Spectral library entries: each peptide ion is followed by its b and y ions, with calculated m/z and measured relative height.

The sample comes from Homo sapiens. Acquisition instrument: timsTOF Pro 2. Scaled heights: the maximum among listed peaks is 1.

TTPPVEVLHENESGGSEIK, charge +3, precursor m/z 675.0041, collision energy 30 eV
593.770 <1.00> "y11++"
699.847 <0.91> "y13++"
862.429 <0.88> "y16++"
650.312 <0.81> "y12++"
817.886 <0.64> "b16++"
920.432 <0.64> "y9"
590.314 <0.59> "y6"
910.955 <0.50> "y17++"
1049.475 <0.38> "y10"

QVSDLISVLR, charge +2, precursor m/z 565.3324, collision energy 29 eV
902.531 <1.00> "y8"
587.388 <0.80> "y5"
474.303 <0.68> "y4"
700.472 <0.40> "y6"
815.499 <0.25> "y7"
315.166 <0.12> "b3"
387.271 <0.11> "y3"
842.462 <0.11> "b8"
543.277 <0.10> "b5"
288.203 <0.09> "y2"
430.193 <0.08> "b4"
1001.599 <0.07> "y9"
656.361 <0.04> "b6"
228.134 <0.04> "b2"

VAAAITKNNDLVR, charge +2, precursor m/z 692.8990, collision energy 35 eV
1143.648 <1.00> "y10"
242.150 <0.82> "b3"
313.187 <0.78> "b4"
426.271 <0.59> "b5"
858.479 <0.56> "y7"
998.527 <0.47> "b10"
616.341 <0.44> "y5"
387.271 <0.43> "y3"
527.319 <0.39> "b6"
1072.611 <0.38> "y9"
1214.685 <0.37> "y11"
730.384 <0.37> "y6"
959.527 <0.27> "y8"
655.414 <0.26> "b7"

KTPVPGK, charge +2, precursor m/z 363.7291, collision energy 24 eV
301.187 <1.00> "y3"
497.308 <0.44> "y5"
598.356 <0.18> "y6"
204.134 <0.18> "y2"
230.150 <0.18> "b2"
426.271 <0.13> "b4"
400.255 <0.13> "y4"
523.324 <0.07> "b5"
580.345 <0.06> "b6"

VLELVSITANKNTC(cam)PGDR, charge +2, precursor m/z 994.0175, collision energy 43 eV
1061.479 <1.00> "y9"
554.355 <0.80> "b5"
604.251 <0.80> "y5"
455.286 <0.76> "b4"
705.298 <0.48> "y6"
754.471 <0.47> "b7"
1233.564 <0.42> "y11"
947.436 <0.37> "y8"
1132.516 <0.37> "y10"
1433.680 <0.30> "y13"
1346.648 <0.29> "y12"